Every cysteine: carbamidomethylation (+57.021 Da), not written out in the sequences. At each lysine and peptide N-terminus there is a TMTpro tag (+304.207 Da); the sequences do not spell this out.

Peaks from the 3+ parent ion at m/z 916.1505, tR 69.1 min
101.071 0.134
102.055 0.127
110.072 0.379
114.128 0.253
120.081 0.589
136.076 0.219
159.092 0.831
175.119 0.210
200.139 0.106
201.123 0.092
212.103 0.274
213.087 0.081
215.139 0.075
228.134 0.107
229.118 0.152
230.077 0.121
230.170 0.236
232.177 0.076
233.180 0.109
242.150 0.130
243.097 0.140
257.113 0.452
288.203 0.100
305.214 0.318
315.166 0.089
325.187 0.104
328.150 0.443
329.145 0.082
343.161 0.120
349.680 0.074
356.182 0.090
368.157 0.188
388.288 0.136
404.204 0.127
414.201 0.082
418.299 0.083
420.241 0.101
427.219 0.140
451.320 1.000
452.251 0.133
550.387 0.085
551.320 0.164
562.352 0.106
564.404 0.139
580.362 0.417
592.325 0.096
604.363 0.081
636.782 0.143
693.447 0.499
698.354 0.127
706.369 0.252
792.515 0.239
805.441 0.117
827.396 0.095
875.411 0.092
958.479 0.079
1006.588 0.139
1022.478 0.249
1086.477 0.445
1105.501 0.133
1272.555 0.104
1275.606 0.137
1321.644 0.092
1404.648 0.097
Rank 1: M(ox)VM(ox)ESGDWLVGGDLQVLEK 99%
Modifications: oxidation on M1 and oxidation on M3 | Calculated mass: 2745.4214 Da | Mass error: +3.0 ppm | Intensity explained: 44% | Backbone bonds with an ion: 10 of 18 | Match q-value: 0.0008 | Neutral mass: 2745.430 Da | Residues whose order the peaks leave open: S5-D7, L9-Q15
Annotation: {"imm Q": 101.071, "imm E": 102.055, "imm W": 159.092, "internal GGD": 230.077, "tag ion": 305.214, "internal VGGD": 329.145, "internal GGDL": 343.161, "internal GDLQ": 414.201, "y1": 451.320, "b1": 452.251, "b2": 551.320, "y2-H2O": 562.352, "y2": 580.362, "y3": 693.447, "b3": 698.354, "y4": 792.515, "b4": 827.396, "b7-CH4SO": 1022.478, "b7": 1086.477, "b8": 1272.555, "b9-CH4SO": 1321.644}

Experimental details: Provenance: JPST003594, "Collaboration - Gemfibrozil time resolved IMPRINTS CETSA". Biological source: Homo sapiens. Sample details: strain: PC3; fraction: 8. The protein sample was treated with trypsin for digestion. Mass spectrometer Q Exactive, fragmentation HCD.